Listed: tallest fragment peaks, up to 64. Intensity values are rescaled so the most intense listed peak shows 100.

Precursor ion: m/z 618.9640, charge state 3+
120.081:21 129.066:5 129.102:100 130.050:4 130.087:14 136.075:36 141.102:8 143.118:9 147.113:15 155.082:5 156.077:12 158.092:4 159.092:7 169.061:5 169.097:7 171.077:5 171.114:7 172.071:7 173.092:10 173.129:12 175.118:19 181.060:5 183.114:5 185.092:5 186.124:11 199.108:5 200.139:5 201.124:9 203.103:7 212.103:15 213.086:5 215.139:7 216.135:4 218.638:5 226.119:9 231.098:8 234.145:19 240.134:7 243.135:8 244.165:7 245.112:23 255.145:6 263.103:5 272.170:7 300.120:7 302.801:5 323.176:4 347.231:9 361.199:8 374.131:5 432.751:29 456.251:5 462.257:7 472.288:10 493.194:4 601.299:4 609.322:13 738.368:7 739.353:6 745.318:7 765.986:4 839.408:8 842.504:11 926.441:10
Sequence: IGKGSDEGNASTEFDISK [firm]
Elemental formula: C77H123N21O32; Monoisotopic mass: 1853.8643 Da; Precursor mass error: +3.2 ppm; Backbone bonds with an ion: 9 of 17; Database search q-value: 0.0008; Neutral mass: 1853.870 Da
Marked peaks:
ion	m/z
immonium F	120.08
y1-H2O	129.10
y1-NH3	130.09
b3-H2O++	141.10
a2	143.12
y1	147.11
b2	171.11
y2-H2O	216.14
y2	234.15
y3	347.23
y4	462.26
internal TEFD	493.19
y5	609.32
y6	738.37
y7	839.41
y8	926.44

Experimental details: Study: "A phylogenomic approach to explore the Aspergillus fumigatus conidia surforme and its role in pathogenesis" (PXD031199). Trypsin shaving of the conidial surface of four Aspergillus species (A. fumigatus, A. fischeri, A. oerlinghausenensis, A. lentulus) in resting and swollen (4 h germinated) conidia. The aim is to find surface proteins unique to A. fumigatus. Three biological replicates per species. Sample details: material: conidial surface peptides (trypsin shaving); medium: potato dextrose agar. The protease here was trypsin. Data were collected on Q Exactive HF.